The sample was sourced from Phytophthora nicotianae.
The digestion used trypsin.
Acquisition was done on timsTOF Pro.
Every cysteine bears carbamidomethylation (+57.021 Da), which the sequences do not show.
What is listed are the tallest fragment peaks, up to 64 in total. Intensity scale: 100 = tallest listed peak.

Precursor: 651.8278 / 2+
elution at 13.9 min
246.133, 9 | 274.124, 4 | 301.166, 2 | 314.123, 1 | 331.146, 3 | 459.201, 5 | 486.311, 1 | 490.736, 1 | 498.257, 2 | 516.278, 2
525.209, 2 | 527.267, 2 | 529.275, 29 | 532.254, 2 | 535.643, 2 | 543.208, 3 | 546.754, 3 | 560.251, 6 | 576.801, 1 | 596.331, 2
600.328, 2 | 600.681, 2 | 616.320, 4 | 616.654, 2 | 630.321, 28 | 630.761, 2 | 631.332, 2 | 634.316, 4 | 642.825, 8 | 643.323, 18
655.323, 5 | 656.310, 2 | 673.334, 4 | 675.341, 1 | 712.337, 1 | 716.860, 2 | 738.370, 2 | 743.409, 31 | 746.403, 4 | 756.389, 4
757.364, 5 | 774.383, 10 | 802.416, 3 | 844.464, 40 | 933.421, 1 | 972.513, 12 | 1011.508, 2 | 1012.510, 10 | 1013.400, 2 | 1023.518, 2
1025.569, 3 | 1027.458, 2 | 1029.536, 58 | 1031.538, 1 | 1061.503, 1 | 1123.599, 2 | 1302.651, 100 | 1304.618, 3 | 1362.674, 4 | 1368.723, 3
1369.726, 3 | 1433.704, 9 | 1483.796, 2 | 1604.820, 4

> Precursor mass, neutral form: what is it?
The m/z less the proton mass (1.00728), all multiplied by 2, is 1301.641 Da.

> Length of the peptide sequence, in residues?
Residues: 11.

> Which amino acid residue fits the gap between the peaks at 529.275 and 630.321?
Gap of 101.046 observed, consistent with residue mass 101.048 for threonine (T).

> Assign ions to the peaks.
529.275,y4
630.321,y5
743.409,y6
844.464,y7
972.513,y8
1029.536,y9
274.124,b2
331.146,b3
459.201,b4
560.251,b5
673.334,b6
774.383,b7
1012.510,y9-NH3
655.323,b6-H2O
656.310,b6-NH3
757.364,b7-NH3
532.254,a5
642.825,precursor-H2O^2
643.323,precursor-NH3^2
1302.651,precursor

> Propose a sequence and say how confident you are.
CIGQTLTPQER
Estimated confidence: firm, 99%

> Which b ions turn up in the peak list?
b2, b3, b4, b5, b6 and b7.

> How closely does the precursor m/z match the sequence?
Since the calculated m/z is 651.8272, the error works out to +1.0 ppm.

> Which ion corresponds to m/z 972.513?
The peak at m/z 972.513 belongs to y8, i.e. the last 8 residues (QTLTPQER), charge 1+.